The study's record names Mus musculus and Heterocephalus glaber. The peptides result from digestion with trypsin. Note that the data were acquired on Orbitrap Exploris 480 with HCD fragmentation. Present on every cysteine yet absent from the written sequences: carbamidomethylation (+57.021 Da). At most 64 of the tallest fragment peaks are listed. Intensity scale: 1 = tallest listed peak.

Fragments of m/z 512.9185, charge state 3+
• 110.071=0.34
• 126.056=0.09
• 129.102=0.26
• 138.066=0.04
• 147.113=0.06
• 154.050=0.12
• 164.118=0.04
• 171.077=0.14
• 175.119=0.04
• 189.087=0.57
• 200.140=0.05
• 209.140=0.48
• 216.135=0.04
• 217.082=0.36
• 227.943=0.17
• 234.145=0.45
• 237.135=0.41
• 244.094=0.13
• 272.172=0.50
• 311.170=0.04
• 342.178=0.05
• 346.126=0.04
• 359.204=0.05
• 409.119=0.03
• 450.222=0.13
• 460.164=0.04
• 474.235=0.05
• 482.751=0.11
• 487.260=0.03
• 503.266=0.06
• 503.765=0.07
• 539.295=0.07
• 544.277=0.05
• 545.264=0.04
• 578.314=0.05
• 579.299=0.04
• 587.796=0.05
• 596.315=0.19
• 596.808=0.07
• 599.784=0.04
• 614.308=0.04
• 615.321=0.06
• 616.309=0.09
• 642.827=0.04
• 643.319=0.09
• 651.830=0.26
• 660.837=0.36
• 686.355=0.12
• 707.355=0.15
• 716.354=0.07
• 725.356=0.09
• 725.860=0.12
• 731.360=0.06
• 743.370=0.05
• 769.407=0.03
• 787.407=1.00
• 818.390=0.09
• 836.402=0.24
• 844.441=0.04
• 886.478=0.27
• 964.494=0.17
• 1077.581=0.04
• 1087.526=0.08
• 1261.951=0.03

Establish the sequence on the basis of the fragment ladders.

The neutral mass is 1535.734 Da for the 3+ precursor at m/z 512.9185.

y fragments, read from the C-terminus, starting with one water and one proton (19.018):
y1 147.113: +128.095 = K
y2 234.145: +87.032 = S
y4 450.222: +216.077 = a gap that could be D + T, or E + S
y5 578.314: +128.092 = K
y6 707.355: +129.041 = E
y7 836.402: +129.047 = E
y8 964.494: +128.092 = K
y9 1077.581: +113.087 = L/I
Subtract the last y ion from the whole peptide (MH+): 459.16 = residues left unassigned

b series, read from the N-terminus, starting from a proton (1.007):
b2 217.082: +216.075 = a gap that could be D + T, or E + S
b3 346.126: +129.044 = E
b4 460.164: +114.038 = N
b? 1087.526: +627.362 = residues left unassigned

Combined: [216.075 Da]ENLKEEK[216.077 Da]SK. These steps give only the mass of each gap. Each L may be isoleucine.

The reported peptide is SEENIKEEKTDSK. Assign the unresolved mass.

216.075: SE, 216.075 by calculation
216.077: TD, 216.075 by calculation
Its calculated mass is 1535.731 Da, and the precursor gives 1535.734.

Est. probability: 99%
Assignments: 129.10 (y1-18), 147.11 (y1), 189.09 (a2), 216.14 (y2-18), 217.08 (b2), 234.15 (y2), 244.09 (int EN), 346.13 (b3), 450.22 (y4), 460.16 (b4), 474.24 (y8-17(2+)), 482.75 (y8(2+)), 539.30 (y9(2+)), 578.31 (y5), 587.80 (y10-17(2+)), 596.32 (y10(2+)), 651.83 (y11-18(2+)), 660.84 (y11(2+)), 707.36 (y6), 716.35 (y12-18(2+)), 725.36 (y12(2+)), 725.86 (y12(2+) isotope), 818.39 (y7-18), 836.40 (y7), 964.49 (y8), 1077.58 (y9), 1087.53 (b9)